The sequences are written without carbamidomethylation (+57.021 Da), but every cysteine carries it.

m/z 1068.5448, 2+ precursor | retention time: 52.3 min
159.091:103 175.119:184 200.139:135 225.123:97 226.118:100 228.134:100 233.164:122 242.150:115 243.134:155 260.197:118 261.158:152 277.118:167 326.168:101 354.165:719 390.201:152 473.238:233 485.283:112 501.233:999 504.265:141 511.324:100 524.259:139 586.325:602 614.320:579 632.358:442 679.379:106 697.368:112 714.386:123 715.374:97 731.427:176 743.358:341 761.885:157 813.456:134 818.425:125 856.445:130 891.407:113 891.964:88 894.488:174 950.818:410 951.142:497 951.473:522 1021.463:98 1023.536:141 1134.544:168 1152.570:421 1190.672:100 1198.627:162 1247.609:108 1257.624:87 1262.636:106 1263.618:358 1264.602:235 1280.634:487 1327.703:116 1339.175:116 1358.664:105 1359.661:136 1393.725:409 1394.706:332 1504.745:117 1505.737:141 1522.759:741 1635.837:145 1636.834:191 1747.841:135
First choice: (-17.03)-QLEFIEIQEEYVKDELK [very strong, 99%]
Chemical formula: C98H150N20O33
Error: +3.6 ppm
Bond coverage: 14 of 16
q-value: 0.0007
Neutral mass: 2135.075 Da
Order taken from the database: Q1-L2, L16-K17
Peak assignments: y2 260.197, y4 504.265, y5 632.358, y6 731.427, y7 894.488, y8 1023.536, y9 1152.570, y10 1280.634, y11 1393.725, y11++ 697.368, y12 1522.759, y12++ 761.885, y13 1635.837, y13++ 818.425, y14++ 891.964, b2 225.123, b3 354.165, b4 501.233, b5 614.320, b6 743.358, b7 856.445, b14 1747.841, y10-H2O 1262.636, y10-NH3 1263.618, y12-NH3 1505.737, a3 326.168, a4 473.238, a5 586.325, int. FI-CO 233.164, int. IQ 242.150, int. LE 243.134, int. FI 261.158, int. EF 277.118, int. LEF 390.201, y13 isotope 1636.834

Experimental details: The sample under study is from Nicotiana benthamiana. Sample conditions: material: leaf; treatment: AZD-8055 (TOR inhibitor); dose: 10 µM. Digestion was done with trypsin. These are HCD spectra acquired on Q Exactive.